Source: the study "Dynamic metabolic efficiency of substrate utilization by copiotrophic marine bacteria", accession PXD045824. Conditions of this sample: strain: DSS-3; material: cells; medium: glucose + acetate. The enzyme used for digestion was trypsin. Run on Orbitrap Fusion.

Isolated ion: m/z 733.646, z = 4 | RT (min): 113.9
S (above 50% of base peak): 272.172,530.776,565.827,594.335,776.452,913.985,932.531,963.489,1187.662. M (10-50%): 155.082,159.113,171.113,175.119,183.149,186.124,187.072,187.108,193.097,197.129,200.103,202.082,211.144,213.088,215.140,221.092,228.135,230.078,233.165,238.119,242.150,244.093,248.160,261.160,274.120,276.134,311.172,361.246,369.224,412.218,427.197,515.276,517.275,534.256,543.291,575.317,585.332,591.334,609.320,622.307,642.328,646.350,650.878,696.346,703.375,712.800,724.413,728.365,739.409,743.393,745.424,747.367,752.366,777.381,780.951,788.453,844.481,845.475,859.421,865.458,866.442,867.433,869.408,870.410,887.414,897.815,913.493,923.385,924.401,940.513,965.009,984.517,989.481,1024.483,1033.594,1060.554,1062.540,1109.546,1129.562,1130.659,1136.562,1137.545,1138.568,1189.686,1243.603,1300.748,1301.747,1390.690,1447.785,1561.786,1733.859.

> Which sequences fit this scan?
AGLNDENRPLGSFLFLGPTGVGKTELTK (99%)

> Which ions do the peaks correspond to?
mz,ion
248.16,y2 +TK
361.25,y3 +L
591.33,y5 +TE
776.45,y7 +GK
1033.59,y10 +TGV
565.83,y11^2+ +P
1187.66,y12 +G
594.34,y12^2+
1300.75,y13 +L
650.88,y13^2+
724.41,y14^2+ +F
780.95,y15^2+ +L
242.15,b3 +AGL
870.41,b8
585.33,y12-H2O^2+
845.48,y16-H2O^2+
427.20,b8-NH3^2+
1062.54,b10-H2O
412.22,PTGVG internal
1301.75,y13 isotope

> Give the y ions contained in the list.
y2, y3, y5, y7, y10, y11, y12, y13, y14 and y15.

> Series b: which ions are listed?
b3 and b8.

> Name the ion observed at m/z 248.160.
m/z 248.160 is due to y2, that is, the last 2 residues (TK), charge 1+.